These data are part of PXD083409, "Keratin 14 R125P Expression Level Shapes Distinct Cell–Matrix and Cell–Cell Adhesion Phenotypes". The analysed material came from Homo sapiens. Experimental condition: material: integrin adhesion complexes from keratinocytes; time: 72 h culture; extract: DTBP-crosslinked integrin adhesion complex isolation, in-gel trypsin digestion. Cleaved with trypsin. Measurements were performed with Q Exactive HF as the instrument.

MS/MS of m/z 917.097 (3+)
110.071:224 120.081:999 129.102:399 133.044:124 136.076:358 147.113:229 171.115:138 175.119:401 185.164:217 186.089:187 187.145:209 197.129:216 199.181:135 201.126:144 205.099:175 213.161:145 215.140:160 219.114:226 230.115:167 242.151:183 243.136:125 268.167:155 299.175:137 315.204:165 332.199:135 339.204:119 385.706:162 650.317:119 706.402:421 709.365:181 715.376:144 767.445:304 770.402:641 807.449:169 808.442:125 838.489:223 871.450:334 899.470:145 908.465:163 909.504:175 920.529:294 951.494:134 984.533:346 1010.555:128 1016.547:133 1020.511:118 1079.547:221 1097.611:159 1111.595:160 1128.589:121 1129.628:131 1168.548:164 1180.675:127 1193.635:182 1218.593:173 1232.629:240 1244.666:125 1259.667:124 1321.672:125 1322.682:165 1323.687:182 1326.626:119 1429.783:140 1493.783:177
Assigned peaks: y(1) at 175.119, y(6) at 770.402, y(6)++ at 385.706, y(7) at 871.450, y(8) at 984.533, y(9) at 1097.611, y(10) at 1244.666, y(12) at 1429.783, y(12)++ at 715.376, b(2) at 205.099, y(6)-CH4SO at 706.402, y(7)-CH4SO at 807.449, immonium H at 110.071, immonium F at 120.081, immonium C(cam) at 133.044, immonium Y at 136.076
Suggested sequence: FGSTQEYEAC(cam)FGQFILTPHIM(ox)TR
Estimated confidence: probable
Next best: none
Modified residues: carbamidomethylation on C10 and oxidation on M21
Theoretical neutral mass: 2748.2676 Da
Share of listed intensity explained: 37%
Backbone bonds with an ion: 8 of 22
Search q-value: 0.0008
Taxon: Homo sapiens
Measured neutral mass: 2748.269 Da
Order taken from the database: F1-G2, S3-F11, G12-Q13, P18-T22